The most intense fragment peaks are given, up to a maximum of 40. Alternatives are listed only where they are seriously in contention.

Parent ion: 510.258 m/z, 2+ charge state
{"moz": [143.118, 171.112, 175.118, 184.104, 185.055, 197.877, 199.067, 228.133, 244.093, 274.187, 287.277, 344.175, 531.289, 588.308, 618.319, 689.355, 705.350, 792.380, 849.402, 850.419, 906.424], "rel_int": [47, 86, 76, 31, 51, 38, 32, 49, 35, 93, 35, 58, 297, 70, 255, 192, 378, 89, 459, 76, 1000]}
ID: LGGSSSGAEVR (99%)
PTMs: none
Calculated monoisotopic mass: 1018.5043 Da
Share of listed intensity explained: 84%
Backbone bonds with an ion: 8 of 10
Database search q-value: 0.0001
Taxon: Homo sapiens
Residues the ladder does not order: G7-E9
Ion assignments: 143.118 is a2 | 171.112 is b2 | 175.118 is y1 | 228.133 is b3 | 274.187 is y2 | 344.175 is y7-H2O^2 | 531.289 is y5 | 618.319 is y6 | 705.350 is y7 | 792.380 is y8 | 849.402 is y9 | 906.424 is y10

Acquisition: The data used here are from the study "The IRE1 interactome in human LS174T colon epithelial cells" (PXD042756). The sample material stems from Homo sapiens. Conditions of this sample: strain: LS174T; material: colon epithelial cell line. enzyme=trypsin. The mass spectrometer used for acquisition was Q Exactive. Fragment m/z values are singly charged equivalents where a charge could be assigned, and as recorded otherwise.